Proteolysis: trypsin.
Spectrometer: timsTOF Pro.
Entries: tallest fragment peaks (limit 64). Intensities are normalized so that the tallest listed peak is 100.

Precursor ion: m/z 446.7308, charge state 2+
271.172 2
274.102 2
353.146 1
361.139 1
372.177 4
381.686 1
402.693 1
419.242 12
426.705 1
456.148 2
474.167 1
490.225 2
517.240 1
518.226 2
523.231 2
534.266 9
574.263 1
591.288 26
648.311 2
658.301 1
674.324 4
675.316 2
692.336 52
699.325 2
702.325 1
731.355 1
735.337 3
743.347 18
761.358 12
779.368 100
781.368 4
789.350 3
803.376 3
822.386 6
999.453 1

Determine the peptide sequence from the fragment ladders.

Converting the precursor at m/z 446.7308 (2+) to neutral mass gives 891.447 Da.

y series, reading in from the C-terminus, initial value water plus a proton (19.018):
y 419.242: +400.224 = a gap (residues unknown)
y 534.266: +115.024 = D
y 591.288: +57.022 = G
y 692.336: +101.048 = T
y 779.368: +87.032 = S
Taking the last y ion from MH+ leaves 113.09 = L/I

Sequence with mass gaps: LSTGD[gap 400.224]. I and L are not distinguished.

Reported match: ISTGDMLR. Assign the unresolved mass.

The gap of 400.224 is MLR, calculated 400.226.
The whole peptide comes to 891.448 Da, against 891.447 measured.

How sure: very strong, 99%
Identified fragments: {"y2-17": 271.172, "internal TGD": 274.102, "y3": 419.242, "y4-17": 517.240, "y4": 534.266, "y5-17": 574.263, "y5": 591.288, "y6-18": 674.324, "y6-17": 675.316, "y6": 692.336, "y7-18": 761.358, "y7": 779.368}